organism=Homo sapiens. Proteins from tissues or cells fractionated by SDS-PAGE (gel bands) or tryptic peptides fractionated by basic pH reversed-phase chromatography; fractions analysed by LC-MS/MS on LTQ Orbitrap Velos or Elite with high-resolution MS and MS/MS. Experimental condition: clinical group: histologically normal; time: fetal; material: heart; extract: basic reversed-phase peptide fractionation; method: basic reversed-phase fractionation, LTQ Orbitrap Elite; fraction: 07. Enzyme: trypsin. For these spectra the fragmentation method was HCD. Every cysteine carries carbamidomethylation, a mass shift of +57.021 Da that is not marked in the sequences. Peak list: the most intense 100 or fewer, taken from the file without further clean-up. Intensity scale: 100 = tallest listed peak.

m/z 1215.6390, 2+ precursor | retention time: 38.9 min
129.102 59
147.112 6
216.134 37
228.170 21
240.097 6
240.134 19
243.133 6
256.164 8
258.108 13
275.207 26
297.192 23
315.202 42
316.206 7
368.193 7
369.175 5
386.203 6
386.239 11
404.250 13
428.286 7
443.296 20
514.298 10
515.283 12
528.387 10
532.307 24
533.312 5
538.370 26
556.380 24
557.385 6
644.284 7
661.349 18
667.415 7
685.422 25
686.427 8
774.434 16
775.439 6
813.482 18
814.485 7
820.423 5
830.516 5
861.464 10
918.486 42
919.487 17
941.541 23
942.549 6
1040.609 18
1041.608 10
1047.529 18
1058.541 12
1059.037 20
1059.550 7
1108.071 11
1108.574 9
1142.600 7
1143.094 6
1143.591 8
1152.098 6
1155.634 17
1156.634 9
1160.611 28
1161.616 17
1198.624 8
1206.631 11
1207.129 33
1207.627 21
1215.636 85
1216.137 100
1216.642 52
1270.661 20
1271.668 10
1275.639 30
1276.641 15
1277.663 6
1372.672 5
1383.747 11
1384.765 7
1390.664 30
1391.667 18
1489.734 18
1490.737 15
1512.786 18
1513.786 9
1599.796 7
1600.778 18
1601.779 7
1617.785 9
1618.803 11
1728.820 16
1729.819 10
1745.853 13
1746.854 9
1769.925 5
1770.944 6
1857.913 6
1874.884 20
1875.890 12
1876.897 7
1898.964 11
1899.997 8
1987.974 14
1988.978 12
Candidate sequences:
  SKVKLEQQVDDLEGSLEQEKK - very strong, 99%
Mods: none
Calculated mass: 2429.2649 Da
Error: -0.6 ppm
Bond coverage: 19 of 20
Source protein: Myosin-6 (MYH6, P13533)
Location: 1025-1045
Species: Homo sapiens
Stretches of unproven order: S1-K2
Matched peaks:
* 129.102 = y1-H2O
* 147.112 = y1
* 216.134 = b2
* 228.170 = internal-KV
* 240.097 = internal-EQ-H2O
* 243.133 = internal-LE
* 258.108 = internal-EQ
* 275.207 = y2
* 297.192 = b3-H2O
* 315.202 = b3
* 316.206 = b3 iso1
* 368.193 = internal-QEK-H2O
* 386.203 = internal-QEK
* 386.239 = y3-H2O
* 404.250 = y3
* 443.296 = b4
* 514.298 = y4-H2O
* 515.283 = y4-NH3
* 528.387 = a5
* 532.307 = y4
* 533.312 = y4 iso1
* 538.370 = b5-H2O
* 556.380 = b5
* 557.385 = b5 iso1
* 661.349 = y5
* 667.415 = b6-H2O
* 685.422 = b6
* 686.427 = b6 iso1
* 774.434 = y6
* 775.439 = y6 iso1
* 813.482 = b7
* 814.485 = b7 iso1
* 861.464 = y7
* 918.486 = y8
* 919.487 = y8 iso1
* 941.541 = b8
* 942.549 = b8 iso1
* 1040.609 = b9
* 1041.608 = b9 iso1
* 1047.529 = y9
* 1058.541 = y18^2+
* 1059.037 = y18^2+ iso1
* 1108.071 = y19^2+
* 1108.574 = y19^2+ iso1
* 1155.634 = b10
* 1156.634 = b10 iso1
* 1160.611 = y10
* 1161.616 = y10 iso1
* 1206.631 = precursor-H2O^2+
* 1207.129 = precursor-NH3^2+
* 1207.627 = precursor-NH3^2+ iso1
* 1215.636 = precursor^2+
* 1216.137 = precursor^2+ iso1
* 1216.642 = precursor^2+ iso2
* 1270.661 = b11
* 1271.668 = b11 iso1
* 1275.639 = y11
* 1276.641 = y11 iso1
* 1383.747 = b12
* 1390.664 = y12
* 1391.667 = y12 iso1
* 1489.734 = y13
* 1490.737 = y13 iso1
* 1512.786 = b13
* 1513.786 = b13 iso1
* 1600.778 = y14-NH3
* 1601.779 = y14-NH3 iso1
* 1617.785 = y14
* 1728.820 = y15-NH3
* 1729.819 = y15-NH3 iso1
* 1745.853 = y15
* 1746.854 = y15 iso1
* 1769.925 = b16
* 1874.884 = y16
* 1875.890 = y16 iso1
* 1876.897 = y16 iso2
* 1898.964 = b17
* 1987.974 = y17
* 1988.978 = y17 iso1